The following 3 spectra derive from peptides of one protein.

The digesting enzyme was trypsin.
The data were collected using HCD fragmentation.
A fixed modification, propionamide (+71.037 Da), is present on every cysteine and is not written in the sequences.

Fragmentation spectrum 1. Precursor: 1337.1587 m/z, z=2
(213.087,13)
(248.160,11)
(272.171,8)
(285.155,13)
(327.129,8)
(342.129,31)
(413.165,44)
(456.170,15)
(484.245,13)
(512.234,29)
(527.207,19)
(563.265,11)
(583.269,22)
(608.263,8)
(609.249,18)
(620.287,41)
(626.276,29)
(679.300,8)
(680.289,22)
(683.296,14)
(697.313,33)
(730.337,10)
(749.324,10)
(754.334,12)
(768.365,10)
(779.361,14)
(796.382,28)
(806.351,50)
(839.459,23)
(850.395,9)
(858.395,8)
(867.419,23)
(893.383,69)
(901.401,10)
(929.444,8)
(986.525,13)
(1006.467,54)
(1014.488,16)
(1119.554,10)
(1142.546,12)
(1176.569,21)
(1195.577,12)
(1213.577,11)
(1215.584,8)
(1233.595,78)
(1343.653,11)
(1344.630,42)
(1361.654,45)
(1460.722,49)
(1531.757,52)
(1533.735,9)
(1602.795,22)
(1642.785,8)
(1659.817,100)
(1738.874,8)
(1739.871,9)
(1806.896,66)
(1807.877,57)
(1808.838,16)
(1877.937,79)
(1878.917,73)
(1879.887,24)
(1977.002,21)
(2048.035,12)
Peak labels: 213.087 (int. PD), 248.160 (y2), 285.155 (b3), 327.129 (int. NPD), 342.129 (int. PDE), 413.165 (int. PDEA), 456.170 (int. NPDE), 512.234 (int. PDEAV), 563.265 (y5), 583.269 (int. PDEAVA), 608.263 (b6-H2O), 609.249 (b6-NH3), 620.287 (y6), 626.276 (b6), 679.300 (b7-H2O), 680.289 (b7-NH3), 697.313 (b7), 749.324 (y7), 779.361 (b8-NH3), 796.382 (b8), 806.351 (y8), 850.395 (b9-NH3), 867.419 (b9), 893.383 (y9), 1006.467 (y10), 1014.488 (b10), 1119.554 (y11), 1142.546 (b12), 1176.569 (y12), 1195.577 (b13-H2O), 1213.577 (b13), 1215.584 (y13-H2O), 1233.595 (y13), 1343.653 (y14-H2O), 1344.630 (y14-NH3), 1361.654 (y14), 1460.722 (y15), 1531.757 (y16), 1602.795 (y17), 1642.785 (y18-NH3), 1659.817 (y18), 1806.896 (y19), 1877.937 (y20), 1977.002 (y21), 2048.035 (y22)
Peptide: GINPDEAVAFGAAVQGGILSGEGGEETK, confident

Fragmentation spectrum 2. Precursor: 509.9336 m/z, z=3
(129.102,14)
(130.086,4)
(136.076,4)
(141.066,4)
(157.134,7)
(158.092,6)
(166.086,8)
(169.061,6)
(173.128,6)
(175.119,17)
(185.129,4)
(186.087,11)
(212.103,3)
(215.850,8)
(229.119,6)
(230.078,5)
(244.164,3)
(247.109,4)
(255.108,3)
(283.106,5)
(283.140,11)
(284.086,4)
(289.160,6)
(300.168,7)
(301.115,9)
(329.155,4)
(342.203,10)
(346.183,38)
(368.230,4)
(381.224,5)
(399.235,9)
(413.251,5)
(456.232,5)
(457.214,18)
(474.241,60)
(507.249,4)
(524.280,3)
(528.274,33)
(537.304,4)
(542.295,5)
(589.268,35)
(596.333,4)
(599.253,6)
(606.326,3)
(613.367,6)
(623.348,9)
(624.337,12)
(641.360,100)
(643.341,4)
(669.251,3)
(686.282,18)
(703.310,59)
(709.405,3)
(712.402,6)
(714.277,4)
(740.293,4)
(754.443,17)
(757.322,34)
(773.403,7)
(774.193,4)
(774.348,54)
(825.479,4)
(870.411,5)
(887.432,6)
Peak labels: 157.134 (int. IA-CO), 158.092 (y1-NH3), 175.119 (y1), 185.129 (int. IA), 186.087 (int. AN), 229.119 (int. VE), 230.078 (int. ND), 283.140 (b3-NH3), 289.160 (y2), 300.168 (b3), 301.115 (int. AND), 329.155 (y3-NH3), 342.203 (int. VEI), 346.183 (y3), 381.224 (b4-H2O), 399.235 (b4), 456.232 (y4-H2O), 457.214 (y4-NH3), 474.241 (y4), 528.274 (b5), 589.268 (y5), 613.367 (a6), 623.348 (b6-H2O), 624.337 (b6-NH3), 641.360 (b6), 686.282 (y6-NH3), 703.310 (y6), 754.443 (b7), 757.322 (y7-NH3), 774.348 (y7), 825.479 (b8), 870.411 (y8-NH3), 887.432 (y8)
Peptide: NGKVEIIANDQGNR, confident

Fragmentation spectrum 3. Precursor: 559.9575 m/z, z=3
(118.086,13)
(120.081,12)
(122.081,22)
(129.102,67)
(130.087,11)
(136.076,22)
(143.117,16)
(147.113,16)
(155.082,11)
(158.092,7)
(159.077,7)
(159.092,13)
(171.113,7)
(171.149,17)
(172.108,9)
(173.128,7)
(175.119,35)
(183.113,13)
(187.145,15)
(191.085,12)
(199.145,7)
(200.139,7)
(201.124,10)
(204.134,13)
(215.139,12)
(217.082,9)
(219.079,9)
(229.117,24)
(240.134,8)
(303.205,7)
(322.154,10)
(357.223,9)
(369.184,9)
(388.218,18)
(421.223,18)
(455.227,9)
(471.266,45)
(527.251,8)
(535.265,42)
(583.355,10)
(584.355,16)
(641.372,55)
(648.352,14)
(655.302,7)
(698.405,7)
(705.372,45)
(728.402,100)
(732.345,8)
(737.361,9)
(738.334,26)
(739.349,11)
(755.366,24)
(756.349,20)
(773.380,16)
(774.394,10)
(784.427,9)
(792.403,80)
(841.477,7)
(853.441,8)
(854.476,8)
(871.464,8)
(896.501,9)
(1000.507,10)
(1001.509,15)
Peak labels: 158.092 (y1-NH3), 172.108 (a2), 175.119 (y1), 322.154 (y2), 357.223 (y3-CH4SO), 421.223 (y3), 471.266 (y4-CH4SO), 527.251 (b5-NH3), 535.265 (y4), 584.355 (y5-CH4SO), 641.372 (y6-CH4SO), 648.352 (y5), 655.302 (b7-NH3), 705.372 (y6), 728.402 (y7-CH4SO), 755.366 (b8-H2O), 756.349 (b8-NH3), 773.380 (b8), 774.394 (y7-H2O), 792.403 (y7)
Peptide: QATKDAGTISGLNVM(ox)R, confident

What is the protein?
Uncharacterized protein (PANT1444_LOCUS8548, A0A7S0EII7, Phaeocystis antarctica).

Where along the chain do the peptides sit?
NGKVEIIANDQGNR (64-77), QATKDAGTISGLNVMR (197-212), GINPDEAVAFGAAVQGGILSGEGGEETK (402-429).

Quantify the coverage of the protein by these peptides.
58/678 residues (9%).